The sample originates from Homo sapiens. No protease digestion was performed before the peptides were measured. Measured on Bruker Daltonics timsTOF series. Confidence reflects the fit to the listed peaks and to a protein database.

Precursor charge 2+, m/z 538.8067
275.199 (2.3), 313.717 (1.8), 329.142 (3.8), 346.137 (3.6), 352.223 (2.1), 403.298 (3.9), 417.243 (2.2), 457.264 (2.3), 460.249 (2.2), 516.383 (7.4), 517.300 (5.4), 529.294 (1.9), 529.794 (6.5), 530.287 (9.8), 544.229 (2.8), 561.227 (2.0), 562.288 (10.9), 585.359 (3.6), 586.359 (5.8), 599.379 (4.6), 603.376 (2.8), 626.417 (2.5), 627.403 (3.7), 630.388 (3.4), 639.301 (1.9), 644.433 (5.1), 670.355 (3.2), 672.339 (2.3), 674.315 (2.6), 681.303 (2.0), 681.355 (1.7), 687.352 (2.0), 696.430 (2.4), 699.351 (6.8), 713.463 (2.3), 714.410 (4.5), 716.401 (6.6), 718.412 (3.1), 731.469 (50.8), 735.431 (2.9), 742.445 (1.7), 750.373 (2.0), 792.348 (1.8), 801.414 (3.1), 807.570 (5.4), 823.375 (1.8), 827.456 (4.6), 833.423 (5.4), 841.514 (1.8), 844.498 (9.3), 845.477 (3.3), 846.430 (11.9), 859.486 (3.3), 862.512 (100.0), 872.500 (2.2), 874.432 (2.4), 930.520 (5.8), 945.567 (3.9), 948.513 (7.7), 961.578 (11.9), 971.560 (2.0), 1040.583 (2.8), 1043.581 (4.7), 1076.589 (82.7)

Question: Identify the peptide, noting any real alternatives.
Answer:
1. DVMSQLKKK (confidence 99%)

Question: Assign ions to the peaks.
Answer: 275.199: y2 | 346.137: b3 | 403.298: y3 | 516.383: y4 | 529.794: prec-H2O++ | 530.287: prec-NH3++ | 561.227: b5 | 627.403: y5-NH3 | 644.433: y5 | 674.315: b6 | 713.463: y6-H2O | 731.469: y6 | 844.498: y7-H2O | 845.477: y7-NH3 | 862.512: y7 | 930.520: b8 | 961.578: y8 | 1076.589: prec

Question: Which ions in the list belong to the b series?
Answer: b3, b5, b6 and b8.

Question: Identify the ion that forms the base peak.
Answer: The signal at m/z 862.512 corresponds to y7, namely the last 7 residues (MSQLKKK), charge 1+.

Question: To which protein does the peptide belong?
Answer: Probable ATP-dependent RNA helicase DDX27 (DDX27, Q96GQ7), residues 72 to 80.

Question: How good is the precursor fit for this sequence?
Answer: The error is -6.6 ppm relative to the theoretical m/z of 538.8103.